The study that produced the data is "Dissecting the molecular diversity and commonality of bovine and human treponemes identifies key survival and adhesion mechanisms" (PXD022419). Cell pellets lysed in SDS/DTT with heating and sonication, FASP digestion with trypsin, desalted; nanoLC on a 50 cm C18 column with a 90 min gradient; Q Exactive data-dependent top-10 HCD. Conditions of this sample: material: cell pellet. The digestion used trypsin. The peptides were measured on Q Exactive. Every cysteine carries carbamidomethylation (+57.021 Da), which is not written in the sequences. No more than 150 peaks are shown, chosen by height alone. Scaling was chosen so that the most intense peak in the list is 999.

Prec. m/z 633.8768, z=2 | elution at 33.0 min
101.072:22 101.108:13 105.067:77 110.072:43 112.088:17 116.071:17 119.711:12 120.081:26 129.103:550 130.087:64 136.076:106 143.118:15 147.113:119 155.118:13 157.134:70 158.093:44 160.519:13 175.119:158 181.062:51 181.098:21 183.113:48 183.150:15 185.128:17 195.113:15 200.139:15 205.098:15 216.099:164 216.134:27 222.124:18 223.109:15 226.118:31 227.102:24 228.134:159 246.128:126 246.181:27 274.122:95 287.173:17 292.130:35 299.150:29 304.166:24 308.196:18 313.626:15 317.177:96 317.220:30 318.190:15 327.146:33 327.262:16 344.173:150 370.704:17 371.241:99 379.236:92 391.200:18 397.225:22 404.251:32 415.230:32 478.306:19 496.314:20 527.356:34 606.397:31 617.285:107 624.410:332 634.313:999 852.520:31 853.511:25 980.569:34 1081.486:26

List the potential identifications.
  TGKQDLPPLAVK (99%)

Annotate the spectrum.
129.10 -> y1-H2O | 624.41 -> y6 | 147.11 -> y1 | 379.24 -> internal PPLA | 130.09 -> y1-NH3 | 527.36 -> y5 | 980.57 -> y9 | 415.23 -> b4 | 852.52 -> y8 | 317.22 -> y3 | 246.18 -> y2 | 101.07 -> Imm-Q | 397.23 -> b4-H2O | 478.31 -> internal PPLAV | 308.20 -> internal LPP | 287.17 -> b3 | 370.70 -> b7^2+ | 101.11 -> Imm-K

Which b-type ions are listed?
b3, b4 and b7.

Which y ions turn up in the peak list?
y1, y2, y3, y5, y6, y8 and y9.